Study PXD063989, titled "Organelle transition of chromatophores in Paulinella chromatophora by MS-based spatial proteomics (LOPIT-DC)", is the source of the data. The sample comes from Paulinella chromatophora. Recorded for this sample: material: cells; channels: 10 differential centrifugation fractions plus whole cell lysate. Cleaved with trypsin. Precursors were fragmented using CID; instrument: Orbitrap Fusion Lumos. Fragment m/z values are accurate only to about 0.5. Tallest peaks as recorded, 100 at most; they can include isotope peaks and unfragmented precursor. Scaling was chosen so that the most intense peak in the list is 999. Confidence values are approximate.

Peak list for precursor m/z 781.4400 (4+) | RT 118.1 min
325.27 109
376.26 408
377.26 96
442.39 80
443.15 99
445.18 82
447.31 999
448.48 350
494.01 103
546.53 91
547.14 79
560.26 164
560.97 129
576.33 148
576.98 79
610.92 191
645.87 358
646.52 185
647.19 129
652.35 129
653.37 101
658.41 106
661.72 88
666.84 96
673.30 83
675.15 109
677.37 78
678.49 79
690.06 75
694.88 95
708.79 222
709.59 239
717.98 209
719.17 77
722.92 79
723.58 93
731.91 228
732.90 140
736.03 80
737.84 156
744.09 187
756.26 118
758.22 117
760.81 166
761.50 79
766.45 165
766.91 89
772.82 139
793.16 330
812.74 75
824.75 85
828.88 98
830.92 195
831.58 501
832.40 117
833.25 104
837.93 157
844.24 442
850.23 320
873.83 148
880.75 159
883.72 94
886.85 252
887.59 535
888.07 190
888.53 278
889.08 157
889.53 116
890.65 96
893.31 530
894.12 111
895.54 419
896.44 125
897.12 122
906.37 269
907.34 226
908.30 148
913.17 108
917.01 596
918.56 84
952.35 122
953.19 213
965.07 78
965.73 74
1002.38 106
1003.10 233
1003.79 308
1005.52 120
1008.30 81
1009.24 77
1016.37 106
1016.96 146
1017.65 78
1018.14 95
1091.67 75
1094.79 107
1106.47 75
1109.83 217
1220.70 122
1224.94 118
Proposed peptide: (tmt)-VLPIDQPVQASGIILETNVNDTEAK(tmt)
Match confidence: secure, 99%
Lower-ranked matches: nothing close
Chemical formula: C132[13C]8H234N32[15N]2O45
Error: +1.0 ppm
Share of listed intensity explained: 29%
Backbone bonds with an ion: 15 of 24
Residues the ladder does not order: V1-L2, P3-I4, D5-Q6, P7-V8, Q9-A10, S11-G12, T17-N18, N20-D21
Assigned peaks:
- y(1), 376.26
- y(1) isotope, 377.26
- b(2), 442.39
- y(2), 447.31
- y(2) isotope, 448.48
- y(3), 576.33
- b(4), 652.35
- y(4), 677.37
- b(12)++, 717.98
- b(14)++, 830.92
- b(15)++, 887.59
- b(6), 895.54
- b(6) isotope, 896.44
- y(6), 906.37
- y(15)++, 917.01
- b(16)++ or y(16)++, 952.35
- y(7), 1005.52
- b(8), 1091.67
- y(9), 1220.70